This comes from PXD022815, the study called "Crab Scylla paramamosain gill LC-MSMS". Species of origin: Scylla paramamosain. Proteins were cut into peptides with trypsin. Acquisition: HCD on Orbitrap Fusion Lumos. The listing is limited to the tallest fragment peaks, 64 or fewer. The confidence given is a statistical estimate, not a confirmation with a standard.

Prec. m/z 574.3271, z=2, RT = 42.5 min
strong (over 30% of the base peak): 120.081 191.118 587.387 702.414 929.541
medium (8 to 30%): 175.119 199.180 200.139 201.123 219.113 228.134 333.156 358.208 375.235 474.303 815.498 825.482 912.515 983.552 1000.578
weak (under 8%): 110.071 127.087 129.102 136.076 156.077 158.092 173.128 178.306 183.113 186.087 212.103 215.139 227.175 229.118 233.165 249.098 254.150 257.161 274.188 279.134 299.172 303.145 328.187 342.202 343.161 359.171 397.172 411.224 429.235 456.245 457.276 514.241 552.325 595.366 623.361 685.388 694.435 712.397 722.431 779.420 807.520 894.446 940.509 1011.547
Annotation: imm F (120.081); y1-NH3 (158.092); VT-CO internal (173.128); y1 (175.119); VT-H2O internal (183.113); AN internal (186.087); a2 (191.118); NL-CO internal (200.139); VT internal (201.123); b2 (219.113); NL internal (228.134); LD internal (229.118); y2-NH3 (257.161); y2 (274.188); ANL internal (299.172); DLV internal (328.187); b3 (333.156); LDL internal (342.202); NLD internal (343.161); y3-NH3 (358.208); y3 (375.235); DLVT internal (429.235); NLDL internal (456.245); y4-NH3 (457.276); y4 (474.303); y5 (587.387); y6-NH3 (685.388); y6 (702.414); y7 (815.498); y8-NH3 (912.515); y8 (929.541); y9-NH3 (983.552); y9 (1000.578)
Leading candidate: FANLDLVTVR [0.99]
Modified residues: none
Intensity explained: 83%
Bond coverage: 9 of 9
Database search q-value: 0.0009
Stretches of unproven order: none